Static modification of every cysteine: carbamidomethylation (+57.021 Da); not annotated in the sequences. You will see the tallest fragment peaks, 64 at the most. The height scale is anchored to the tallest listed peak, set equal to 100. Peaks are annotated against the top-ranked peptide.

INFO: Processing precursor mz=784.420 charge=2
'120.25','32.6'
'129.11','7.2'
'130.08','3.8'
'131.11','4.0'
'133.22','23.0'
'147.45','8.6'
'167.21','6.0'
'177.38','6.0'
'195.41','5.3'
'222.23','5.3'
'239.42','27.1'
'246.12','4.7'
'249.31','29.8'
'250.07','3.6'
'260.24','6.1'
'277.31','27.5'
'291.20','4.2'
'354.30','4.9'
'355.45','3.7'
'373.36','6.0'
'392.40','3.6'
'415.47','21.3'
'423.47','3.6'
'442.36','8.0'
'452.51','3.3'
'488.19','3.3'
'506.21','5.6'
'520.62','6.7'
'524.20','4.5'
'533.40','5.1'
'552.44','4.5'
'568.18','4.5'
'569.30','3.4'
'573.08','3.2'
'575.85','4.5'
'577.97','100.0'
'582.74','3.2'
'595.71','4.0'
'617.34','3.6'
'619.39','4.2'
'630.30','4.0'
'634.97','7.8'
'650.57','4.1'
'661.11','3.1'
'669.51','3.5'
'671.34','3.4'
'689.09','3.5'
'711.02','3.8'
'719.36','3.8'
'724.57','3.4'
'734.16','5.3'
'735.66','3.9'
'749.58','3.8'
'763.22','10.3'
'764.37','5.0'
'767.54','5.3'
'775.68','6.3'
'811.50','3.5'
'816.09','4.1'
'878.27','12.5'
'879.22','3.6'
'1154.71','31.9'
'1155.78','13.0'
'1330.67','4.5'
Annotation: 147.45 (y1 +K), 291.20 (y3 +GS), 533.40 (y5 +LE), 373.36 (y7^2+ +LV), 239.42 (b2 +TH), 354.30 (b3 +D), 524.20 (b5 +GL), 129.11 (y1-18), 506.21 (b5-18)
Proposed peptide: THDGLAEVLVLEGSK (prob. 0.90)
Modified residues: none | Monoisotopic mass: 1566.8253 Da | Bonds covered: 7 of 14 | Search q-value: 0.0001 | Protein: APC membrane recruitment protein 2 (Amer2, Q8CCJ4) | Species: Mus musculus | Observed mass: 1566.825 Da | Residues whose order the peaks leave open: T1-H2, G4-L5, A6-V8, L9-V10, L11-E12, G13-S14

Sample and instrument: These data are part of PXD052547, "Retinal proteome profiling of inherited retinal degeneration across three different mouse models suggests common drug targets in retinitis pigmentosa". The sample material stems from Mus musculus. Conditions of this sample: material: retina; genotype: RhoP23H/WT heterozygous; health: retinitis pigmentosa model (autosomal dominant). Proteins were proteolysed with trypsin. Setup: Orbitrap Fusion Lumos, HCD. Expect fragment mass errors of up to 0.5 m/z.